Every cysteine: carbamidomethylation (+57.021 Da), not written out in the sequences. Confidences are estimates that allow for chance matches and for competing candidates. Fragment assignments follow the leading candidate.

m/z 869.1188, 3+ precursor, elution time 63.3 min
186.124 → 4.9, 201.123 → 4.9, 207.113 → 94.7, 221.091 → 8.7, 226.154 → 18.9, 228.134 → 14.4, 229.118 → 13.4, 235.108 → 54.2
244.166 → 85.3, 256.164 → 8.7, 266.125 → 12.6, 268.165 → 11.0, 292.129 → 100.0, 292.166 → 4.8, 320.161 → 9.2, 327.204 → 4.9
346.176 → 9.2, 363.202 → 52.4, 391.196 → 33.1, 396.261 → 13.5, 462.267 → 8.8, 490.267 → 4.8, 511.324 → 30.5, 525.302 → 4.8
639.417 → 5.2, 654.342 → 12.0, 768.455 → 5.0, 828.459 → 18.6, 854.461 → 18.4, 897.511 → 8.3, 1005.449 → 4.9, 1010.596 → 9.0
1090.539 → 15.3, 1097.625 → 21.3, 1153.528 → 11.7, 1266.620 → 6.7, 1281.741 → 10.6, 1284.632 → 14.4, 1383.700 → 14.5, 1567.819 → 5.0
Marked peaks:
244.166	y2+ +PK
511.324	y5+ +PAV
256.164	y5++
639.417	y6+ +K
768.455	y7+ +E
897.511	y8+ +E
1010.596	y9+ +L
1097.625	y10+ +S
1281.741	y12+ +AI
235.108	b2+ +AY
292.129	b3+ +G
391.196	b4+ +V
490.267	b5+ +V
226.154	y2-H2O+
396.261	y4-H2O+
854.461	y16-NH3++
207.113	a2+
363.202	a4+
462.267	a5+
186.124	internal-GK
201.123	internal-IS
221.091	internal-YG
229.118	internal-VE
268.165	internal-PAV
320.161	internal-YGV
Proposed peptide: AYGVVEFDEEGKAISLEEKPAVPK
Confidence in the match: confident, 99%
Formula: C118H185N27O39
Precursor mass error: +0.9 ppm
Matched intensity: 80%
Cleavages seen: 12 of 23
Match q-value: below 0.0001
Residues the ladder does not order: A1-Y2, E6-K12, A13-I14, P20-V22, P23-K24

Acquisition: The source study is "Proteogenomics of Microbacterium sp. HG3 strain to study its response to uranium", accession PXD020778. The sample comes from Microbacterium sp. Conditions of this sample: strain: HG3. Digestion of the proteins employed trypsin. Note that the instrument was Q Exactive HF.